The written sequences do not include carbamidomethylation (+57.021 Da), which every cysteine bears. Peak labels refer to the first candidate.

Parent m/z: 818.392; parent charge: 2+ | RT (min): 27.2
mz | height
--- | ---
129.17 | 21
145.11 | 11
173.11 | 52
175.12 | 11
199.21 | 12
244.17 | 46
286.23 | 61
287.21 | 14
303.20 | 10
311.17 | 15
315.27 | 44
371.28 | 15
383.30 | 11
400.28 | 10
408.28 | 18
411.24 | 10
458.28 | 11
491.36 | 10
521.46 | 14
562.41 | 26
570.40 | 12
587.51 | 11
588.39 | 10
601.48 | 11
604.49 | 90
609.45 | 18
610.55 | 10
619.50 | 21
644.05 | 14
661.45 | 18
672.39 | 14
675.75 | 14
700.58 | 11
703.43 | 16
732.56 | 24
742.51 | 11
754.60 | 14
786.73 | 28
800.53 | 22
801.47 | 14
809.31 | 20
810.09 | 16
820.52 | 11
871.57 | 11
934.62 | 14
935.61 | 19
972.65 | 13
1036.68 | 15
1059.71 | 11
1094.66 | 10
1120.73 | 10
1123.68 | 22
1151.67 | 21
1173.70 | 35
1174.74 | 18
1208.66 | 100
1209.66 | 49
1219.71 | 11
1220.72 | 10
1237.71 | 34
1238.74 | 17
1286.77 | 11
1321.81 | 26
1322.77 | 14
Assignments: 175.12: y1, 491.36: y5, 562.41: y6, 661.45: y7, 934.62: y10, 1094.66: y11, 1151.67: y12, 1208.66: y13, 1321.81: y14, 173.11: b2, 244.17: b3, 315.27: b4, 145.11: a2, 400.28: a5, 732.56: y8 or y16++, 1209.66: y13 iso1, 1322.77: y14 iso1
Assignment: TAAAIGGCDSAVASGTAR
Probability: 0.99
PTMs: only the fixed ones | Molecular formula: C64H110N22O26S | Monoisotopic mass: 1634.7682 Da | Backbone bonds with an ion: 11 of 17 | Protein's organism: Toxoplasma gondii | Order taken from the database: T1-A2, D9-A11, S14-A17

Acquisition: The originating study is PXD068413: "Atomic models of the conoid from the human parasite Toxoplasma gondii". Sample origin: Toxoplasma gondii. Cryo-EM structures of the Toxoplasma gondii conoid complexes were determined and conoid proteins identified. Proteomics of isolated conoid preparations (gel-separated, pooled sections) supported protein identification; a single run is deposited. Cleavage enzyme: trypsin. Instrument used: Orbitrap Eclipse. The fragment scans are low resolution (about ±0.5 m/z).